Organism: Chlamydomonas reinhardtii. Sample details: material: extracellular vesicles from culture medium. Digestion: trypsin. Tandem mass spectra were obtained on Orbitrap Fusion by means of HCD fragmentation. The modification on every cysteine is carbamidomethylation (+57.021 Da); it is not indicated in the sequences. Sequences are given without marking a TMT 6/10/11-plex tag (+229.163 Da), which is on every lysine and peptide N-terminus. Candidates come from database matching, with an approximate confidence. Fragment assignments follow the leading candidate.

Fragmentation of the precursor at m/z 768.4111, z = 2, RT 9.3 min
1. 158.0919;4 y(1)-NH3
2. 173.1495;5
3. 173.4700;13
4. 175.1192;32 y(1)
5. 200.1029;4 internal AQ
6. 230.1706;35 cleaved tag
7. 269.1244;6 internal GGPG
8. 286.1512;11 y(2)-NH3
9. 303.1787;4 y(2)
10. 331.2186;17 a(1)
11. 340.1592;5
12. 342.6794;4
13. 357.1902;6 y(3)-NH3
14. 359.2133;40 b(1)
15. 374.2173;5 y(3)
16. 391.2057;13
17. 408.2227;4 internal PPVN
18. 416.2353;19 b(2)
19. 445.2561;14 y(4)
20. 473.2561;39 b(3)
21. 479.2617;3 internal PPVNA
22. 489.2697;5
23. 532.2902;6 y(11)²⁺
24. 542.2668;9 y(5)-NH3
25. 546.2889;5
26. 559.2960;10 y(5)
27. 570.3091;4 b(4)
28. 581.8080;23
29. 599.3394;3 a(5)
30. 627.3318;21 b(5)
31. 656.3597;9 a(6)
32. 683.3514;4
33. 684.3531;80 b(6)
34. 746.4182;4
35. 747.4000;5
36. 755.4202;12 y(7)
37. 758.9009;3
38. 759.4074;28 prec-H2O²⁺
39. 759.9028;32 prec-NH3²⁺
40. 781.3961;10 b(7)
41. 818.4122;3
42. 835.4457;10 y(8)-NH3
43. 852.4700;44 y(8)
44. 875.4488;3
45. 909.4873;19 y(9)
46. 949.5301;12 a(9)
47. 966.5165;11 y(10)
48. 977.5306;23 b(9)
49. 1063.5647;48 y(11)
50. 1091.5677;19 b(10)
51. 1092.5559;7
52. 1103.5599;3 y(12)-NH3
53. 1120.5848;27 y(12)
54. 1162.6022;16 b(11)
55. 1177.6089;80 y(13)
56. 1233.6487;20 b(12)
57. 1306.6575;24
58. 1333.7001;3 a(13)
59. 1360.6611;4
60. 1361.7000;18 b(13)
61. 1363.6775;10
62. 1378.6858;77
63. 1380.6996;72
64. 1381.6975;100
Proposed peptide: EGGPGGPPVNAAQR, very high, 99%
Formula: C62[13C]4H107N20[15N]O21
Calculated mass: 1534.8055 Da
Error: +1.4 ppm
Matched intensity: 68%
Cleavages seen: 12 of 13
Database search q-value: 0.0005
Taxon: Chlamydomonas reinhardtii
Neutral mass: 1534.808 Da
Order not fixed by the main ion series: P8-V9